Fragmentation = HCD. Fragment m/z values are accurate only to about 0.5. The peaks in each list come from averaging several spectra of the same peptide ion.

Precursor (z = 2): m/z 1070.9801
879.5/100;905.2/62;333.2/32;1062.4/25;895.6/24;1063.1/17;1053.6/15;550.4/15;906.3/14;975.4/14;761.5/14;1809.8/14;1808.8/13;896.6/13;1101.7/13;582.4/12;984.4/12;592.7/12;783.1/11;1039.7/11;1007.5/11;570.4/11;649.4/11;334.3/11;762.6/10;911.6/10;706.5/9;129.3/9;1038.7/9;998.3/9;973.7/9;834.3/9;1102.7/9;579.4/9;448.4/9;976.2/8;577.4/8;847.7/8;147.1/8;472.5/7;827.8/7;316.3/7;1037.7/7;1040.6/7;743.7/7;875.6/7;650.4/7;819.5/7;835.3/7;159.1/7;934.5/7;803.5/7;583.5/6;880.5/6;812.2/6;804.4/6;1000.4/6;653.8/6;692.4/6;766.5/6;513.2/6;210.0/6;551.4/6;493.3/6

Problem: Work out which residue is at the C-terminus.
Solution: Lysine (K)

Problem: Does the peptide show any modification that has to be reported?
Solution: No reportable modification.

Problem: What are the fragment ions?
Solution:
* 147.1 = y1 +K
* 333.2 = y2 +W
* 448.4 = y3 +D
* 577.4 = y4 +E
* 706.5 = y5 +E
* 493.3 = b6
* 649.4 = b7 +R
* 875.6 = b9 +PE
* 653.8 = b13++
* 783.1 = b15++ +EE
* 1808.8 = b17 +ED
* 905.2 = b17++
* 998.3 = b18++ +W
* 129.3 = y1-H2O
* 316.3 = y2-NH3
* 934.5 = a10
* 159.1 = imm(W)
* 1809.8 = b17 13C

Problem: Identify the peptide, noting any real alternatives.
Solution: AAAAHARPESSQEEEEDWK [very strong, 99%]

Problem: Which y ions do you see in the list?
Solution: y1, y2, y3, y4 and y5.

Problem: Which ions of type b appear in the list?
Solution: b6, b7, b9, b13, b15, b17 and b18.

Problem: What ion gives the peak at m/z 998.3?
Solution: What appears at m/z 998.3 is b18++, namely the first 18 residues (AAAAHARPESSQEEEEDW), charge 2+.